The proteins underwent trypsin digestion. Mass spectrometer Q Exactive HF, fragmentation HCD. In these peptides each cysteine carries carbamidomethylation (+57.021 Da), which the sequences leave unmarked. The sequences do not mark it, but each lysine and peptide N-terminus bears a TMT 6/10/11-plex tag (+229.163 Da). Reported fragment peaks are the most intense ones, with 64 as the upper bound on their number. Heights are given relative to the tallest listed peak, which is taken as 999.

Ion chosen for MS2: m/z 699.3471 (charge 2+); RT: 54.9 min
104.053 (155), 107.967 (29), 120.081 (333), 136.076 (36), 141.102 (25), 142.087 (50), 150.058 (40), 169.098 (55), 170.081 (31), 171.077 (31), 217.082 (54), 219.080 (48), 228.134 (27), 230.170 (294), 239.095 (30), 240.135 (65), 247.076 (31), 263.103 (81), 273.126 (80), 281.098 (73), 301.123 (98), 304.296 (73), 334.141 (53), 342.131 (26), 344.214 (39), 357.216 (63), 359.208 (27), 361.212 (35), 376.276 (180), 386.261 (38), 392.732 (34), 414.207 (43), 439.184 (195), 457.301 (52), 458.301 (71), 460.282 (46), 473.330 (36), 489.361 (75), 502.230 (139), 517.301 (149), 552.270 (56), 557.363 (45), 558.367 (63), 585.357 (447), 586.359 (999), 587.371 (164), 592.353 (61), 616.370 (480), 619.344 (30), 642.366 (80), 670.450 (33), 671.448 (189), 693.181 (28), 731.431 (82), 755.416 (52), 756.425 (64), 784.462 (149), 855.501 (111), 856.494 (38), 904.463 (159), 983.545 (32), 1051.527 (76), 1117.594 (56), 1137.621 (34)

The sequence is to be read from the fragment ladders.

The precursor sits at m/z 699.3471 with charge 2+, so the neutral mass is 1396.680 Da.

The b-ion series, read from the N-terminus, with a start of 1.007 (one proton):
b1 361.212: +360.205 = M with the terminal +229.16
b2 460.282: +99.070 = V
b3 517.301: +57.019 = G
b4 616.370: +99.069 = V
b6 784.462: +168.092 = a gap that fits A + P (order open)
b7 855.501: +71.039 = A
b9 1117.594: +262.093 = a gap that fits D + F, or M + M (order open)
Going from the last b ion to the whole peptide (MH+ minus water): 262.08 = a gap that fits D + F, or M + M (order open)

What the steps support is MVGV<gap 168.092>A<gap 262.093><gap 262.08>; they leave the rest open.

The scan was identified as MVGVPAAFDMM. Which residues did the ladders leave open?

Gap 168.092 -> PA (168.090)
Gap 262.093 -> FD (262.095)
Gap 262.08 -> MM (262.081)
Calculated mass 1396.676 Da; observed 1396.680 Da.

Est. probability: 99%
Peak assignments:
104.05 immonium M
120.08 immonium F
150.06 y1
230.17 tag ion
240.14 int. PAA
281.10 y2
334.14 int. AFD
361.21 b1
460.28 b2
502.23 int. PAAFD
517.30 b3
616.37 b4
784.46 b6
855.50 b7
1117.59 b9